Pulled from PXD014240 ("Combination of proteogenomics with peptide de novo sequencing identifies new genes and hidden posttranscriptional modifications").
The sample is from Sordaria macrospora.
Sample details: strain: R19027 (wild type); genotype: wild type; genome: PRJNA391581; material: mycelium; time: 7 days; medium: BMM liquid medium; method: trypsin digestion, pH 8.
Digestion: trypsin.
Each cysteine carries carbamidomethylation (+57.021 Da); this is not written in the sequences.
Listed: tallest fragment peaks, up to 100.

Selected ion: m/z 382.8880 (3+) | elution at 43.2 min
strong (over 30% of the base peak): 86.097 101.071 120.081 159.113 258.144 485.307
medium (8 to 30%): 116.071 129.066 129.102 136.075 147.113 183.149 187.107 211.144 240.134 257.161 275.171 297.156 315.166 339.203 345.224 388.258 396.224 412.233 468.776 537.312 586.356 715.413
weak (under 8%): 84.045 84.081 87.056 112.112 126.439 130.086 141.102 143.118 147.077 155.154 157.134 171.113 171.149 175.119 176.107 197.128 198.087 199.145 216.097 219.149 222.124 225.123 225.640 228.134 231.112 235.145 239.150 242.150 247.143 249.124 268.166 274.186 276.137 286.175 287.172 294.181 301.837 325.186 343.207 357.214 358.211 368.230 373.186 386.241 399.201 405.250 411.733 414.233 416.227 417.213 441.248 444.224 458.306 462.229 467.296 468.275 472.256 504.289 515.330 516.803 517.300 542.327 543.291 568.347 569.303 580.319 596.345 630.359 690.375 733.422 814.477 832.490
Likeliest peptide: GASVVFTPIQK 0.99
Chemical formula: C53H87N13O15; Monoisotopic mass: 1145.6445 Da; Bond coverage: 9 of 10; Protein match: ATP-dependent 6-phosphofructokinase (SMACR_01314, A0A8S8ZWE2); Precursor neutral mass: 1145.642 Da
Peak labels: 84.045: Imm-Q-NH3, 84.081: Imm-K-NH3, 86.097: Imm-L/I, 101.071: a2, 120.081: Imm-F, 129.066: b2, 129.102: y1-H2O, 130.086: y1-NH3, 147.113: y1, 159.113: int. SV-CO, 171.149: int. VV-CO, 183.149: int. PI-CO, 187.107: int. SV, 198.087: b3-H2O, 199.145: int. VV, 211.144: int. PI, 216.097: b3, 219.149: int. VF-CO, 231.112: int. FT-H2O, 242.150: int. IQ, 247.143: int. VF, 249.124: int. FT, 257.161: y2-H2O, 258.144: y2-NH3, 268.166: int. SVV-H2O, 275.171: y2, 286.175: int. SVV, 287.172: a4, 297.156: b4-H2O, 315.166: b4, 339.203: int. PIQ, 357.214: int. ASVV, 358.211: y6-H2O^2, 386.241: a5, 388.258: y3, 396.224: b5-H2O, 414.233: b5, 467.296: y4-H2O, 468.275: y4-NH3, 485.307: y4, 543.291: b6-H2O, 568.347: y5-H2O, 586.356: y5, 715.413: y6-H2O, 733.422: y6, 814.477: y7-H2O, 832.490: y7